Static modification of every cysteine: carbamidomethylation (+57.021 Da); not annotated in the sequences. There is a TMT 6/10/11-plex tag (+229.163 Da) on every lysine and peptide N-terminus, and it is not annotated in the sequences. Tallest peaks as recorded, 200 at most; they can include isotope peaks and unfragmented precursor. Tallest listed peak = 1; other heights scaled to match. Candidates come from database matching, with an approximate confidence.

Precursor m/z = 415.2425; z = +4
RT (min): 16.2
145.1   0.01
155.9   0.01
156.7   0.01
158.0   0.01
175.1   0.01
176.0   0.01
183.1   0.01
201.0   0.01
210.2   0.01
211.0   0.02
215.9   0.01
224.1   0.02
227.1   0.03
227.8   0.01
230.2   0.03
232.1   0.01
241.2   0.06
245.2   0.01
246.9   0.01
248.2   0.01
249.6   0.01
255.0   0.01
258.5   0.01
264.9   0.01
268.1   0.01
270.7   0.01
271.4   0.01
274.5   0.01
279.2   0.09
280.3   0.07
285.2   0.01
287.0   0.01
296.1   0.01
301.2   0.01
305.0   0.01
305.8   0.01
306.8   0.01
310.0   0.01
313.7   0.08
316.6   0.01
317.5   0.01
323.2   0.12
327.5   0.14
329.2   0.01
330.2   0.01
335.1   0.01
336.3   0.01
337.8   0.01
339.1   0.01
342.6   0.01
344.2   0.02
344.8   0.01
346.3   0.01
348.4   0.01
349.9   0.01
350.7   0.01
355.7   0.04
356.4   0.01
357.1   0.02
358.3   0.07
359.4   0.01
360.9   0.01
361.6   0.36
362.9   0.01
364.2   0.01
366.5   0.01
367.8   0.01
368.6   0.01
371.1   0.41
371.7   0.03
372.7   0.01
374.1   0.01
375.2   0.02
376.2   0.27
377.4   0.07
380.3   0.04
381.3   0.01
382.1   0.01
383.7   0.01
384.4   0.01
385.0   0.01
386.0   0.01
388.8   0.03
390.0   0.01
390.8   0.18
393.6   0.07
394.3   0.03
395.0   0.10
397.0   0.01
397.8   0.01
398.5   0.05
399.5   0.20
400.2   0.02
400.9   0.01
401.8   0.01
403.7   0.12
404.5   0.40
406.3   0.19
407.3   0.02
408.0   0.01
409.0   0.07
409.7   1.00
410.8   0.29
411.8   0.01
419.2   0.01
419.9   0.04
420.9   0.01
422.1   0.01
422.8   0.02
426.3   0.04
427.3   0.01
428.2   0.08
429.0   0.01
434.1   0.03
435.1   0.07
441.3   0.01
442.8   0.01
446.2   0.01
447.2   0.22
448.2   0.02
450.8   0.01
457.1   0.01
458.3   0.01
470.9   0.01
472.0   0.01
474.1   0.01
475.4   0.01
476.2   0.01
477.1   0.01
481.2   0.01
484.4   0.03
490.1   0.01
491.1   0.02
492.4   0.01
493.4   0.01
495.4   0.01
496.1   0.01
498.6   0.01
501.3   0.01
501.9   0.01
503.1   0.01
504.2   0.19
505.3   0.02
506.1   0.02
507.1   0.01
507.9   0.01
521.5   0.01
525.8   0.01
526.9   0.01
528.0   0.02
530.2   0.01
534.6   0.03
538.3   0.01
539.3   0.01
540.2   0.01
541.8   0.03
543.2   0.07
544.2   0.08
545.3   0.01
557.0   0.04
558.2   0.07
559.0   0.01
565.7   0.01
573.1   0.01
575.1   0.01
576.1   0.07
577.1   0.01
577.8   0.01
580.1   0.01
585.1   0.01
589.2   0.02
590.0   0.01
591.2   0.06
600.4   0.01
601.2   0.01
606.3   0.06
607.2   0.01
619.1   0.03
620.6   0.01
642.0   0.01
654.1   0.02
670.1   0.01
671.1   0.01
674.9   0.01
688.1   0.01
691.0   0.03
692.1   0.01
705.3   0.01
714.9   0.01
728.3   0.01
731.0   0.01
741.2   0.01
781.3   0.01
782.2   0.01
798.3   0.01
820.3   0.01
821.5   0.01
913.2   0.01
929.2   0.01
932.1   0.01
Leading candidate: NHKEDEAK
Match confidence: secure
Mods: only the fixed ones; Formula: C63[13C]12H123N16[15N]3O22; Precursor error: +0.3 ppm; Bonds covered: 6 of 7; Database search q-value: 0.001; Protein: AP-3 complex subunit delta-1 (Ap3d1, O54774); Measured neutral mass: 1656.941 Da
Fragment assignments: 404.5 = b6+++, 361.6 = b5+++, 376.2 = y1, 447.2 = y2, 323.2 = b4+++, 428.2 = b7+++, 358.3 = y1-H2O, 606.3 = b6++, 241.2 = b2++, 484.4 = b4++, 541.8 = b5++, 448.2 = y2 13C, 344.2 = b1, 359.4 = y1-H2O 13C

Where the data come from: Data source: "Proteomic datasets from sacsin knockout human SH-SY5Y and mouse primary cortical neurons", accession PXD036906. Sample source (organism): Mus musculus. The protease here was trypsin. Fragmented by CID. Fragment tolerance: 0.5 m/z.